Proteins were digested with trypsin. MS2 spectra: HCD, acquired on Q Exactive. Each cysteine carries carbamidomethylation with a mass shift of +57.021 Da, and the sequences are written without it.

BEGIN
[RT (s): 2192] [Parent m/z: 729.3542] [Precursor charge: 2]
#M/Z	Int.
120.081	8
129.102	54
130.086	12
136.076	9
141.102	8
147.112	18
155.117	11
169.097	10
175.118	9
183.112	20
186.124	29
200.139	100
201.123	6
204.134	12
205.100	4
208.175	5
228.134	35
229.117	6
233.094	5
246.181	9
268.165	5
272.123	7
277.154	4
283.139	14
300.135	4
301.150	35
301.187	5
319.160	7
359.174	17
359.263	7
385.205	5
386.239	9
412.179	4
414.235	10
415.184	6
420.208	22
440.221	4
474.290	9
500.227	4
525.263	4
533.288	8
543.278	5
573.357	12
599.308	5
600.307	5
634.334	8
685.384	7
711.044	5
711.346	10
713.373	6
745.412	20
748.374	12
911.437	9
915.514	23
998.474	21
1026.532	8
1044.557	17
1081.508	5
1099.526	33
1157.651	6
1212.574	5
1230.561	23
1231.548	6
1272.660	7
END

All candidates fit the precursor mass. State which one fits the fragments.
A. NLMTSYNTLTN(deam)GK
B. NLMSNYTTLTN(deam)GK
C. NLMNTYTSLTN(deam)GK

Answer A: NLMTSYNTLTN(deam)GK.

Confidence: near certain, 99%
Ions assigned: {"y1-H2O": 129.10, "y1-NH3": 130.09, "Y immonium": 136.08, "y1": 147.11, "y2-H2O": 186.12, "a2": 200.14, "y2": 204.13, "int. MT-CO": 205.10, "b2": 228.13, "int. MT": 233.09, "y3-H2O": 301.15, "y3": 319.16, "b3": 359.17, "y4": 420.21, "y5": 533.29, "y6": 634.33, "y7": 748.37, "y8": 911.44, "y9": 998.47, "y10-H2O": 1081.51, "y10": 1099.53, "y11-H2O": 1212.57, "y11": 1230.56}